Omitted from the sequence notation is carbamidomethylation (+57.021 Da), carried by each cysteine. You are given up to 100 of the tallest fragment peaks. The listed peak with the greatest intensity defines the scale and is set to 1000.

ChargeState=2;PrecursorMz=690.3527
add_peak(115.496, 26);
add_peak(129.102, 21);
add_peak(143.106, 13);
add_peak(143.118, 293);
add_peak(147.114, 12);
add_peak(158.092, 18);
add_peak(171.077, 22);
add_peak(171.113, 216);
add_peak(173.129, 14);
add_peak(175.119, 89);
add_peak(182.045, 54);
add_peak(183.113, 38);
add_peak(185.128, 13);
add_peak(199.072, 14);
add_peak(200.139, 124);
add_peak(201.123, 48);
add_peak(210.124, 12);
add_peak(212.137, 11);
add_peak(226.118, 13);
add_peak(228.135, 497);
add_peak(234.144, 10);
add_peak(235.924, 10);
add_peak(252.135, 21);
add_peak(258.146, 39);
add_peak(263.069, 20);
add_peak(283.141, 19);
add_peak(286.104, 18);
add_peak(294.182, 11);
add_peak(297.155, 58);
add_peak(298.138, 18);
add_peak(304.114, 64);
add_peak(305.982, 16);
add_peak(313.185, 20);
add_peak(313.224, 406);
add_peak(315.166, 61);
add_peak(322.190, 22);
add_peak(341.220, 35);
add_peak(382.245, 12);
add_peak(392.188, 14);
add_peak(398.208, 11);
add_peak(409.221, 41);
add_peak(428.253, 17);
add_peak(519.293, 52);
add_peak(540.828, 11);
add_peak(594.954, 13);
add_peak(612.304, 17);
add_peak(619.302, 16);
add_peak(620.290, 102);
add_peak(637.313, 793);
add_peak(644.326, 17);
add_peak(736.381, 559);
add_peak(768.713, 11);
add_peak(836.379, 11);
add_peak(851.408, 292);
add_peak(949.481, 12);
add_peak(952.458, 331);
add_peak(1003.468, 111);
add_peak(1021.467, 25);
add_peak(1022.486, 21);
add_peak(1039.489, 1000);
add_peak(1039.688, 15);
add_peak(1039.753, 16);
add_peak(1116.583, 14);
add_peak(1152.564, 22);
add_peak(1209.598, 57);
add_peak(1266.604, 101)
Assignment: LGGISTDVPMSFR
Certainty: 99%
Modifications: none
Monoisotopic mass: 1378.6915 Da
Share of listed intensity explained: 86%
Order not fixed by the main ion series: L1-G2, P9-M10
Assigned peaks: {"a2": 143.118, "y1-NH3": 158.092, "b2": 171.113, "IS-CO internal": 173.129, "y1": 175.119, "IS-H2O internal": 183.113, "a3": 200.139, "IS internal": 201.123, "b3-H2O": 210.124, "b3": 228.135, "GIS internal": 258.146, "STD-H2O internal": 286.104, "STD internal": 304.114, "a4": 313.224, "GGIS internal": 315.166, "y2": 322.190, "b4": 341.220, "y3": 409.221, "b5": 428.253, "y5-H2O": 619.302, "y5-NH3": 620.290, "y5": 637.313, "b7": 644.326, "y6": 736.381, "y7": 851.408, "y8": 952.458, "y9": 1039.489, "y10": 1152.564, "y11": 1209.598}

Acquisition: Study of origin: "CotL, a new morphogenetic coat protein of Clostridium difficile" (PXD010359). Source organism: Clostridioides difficile 630. Digestion of the proteins employed trypsin. The peptide ions were fragmented by HCD; the mass spectrometer was Q Exactive HF.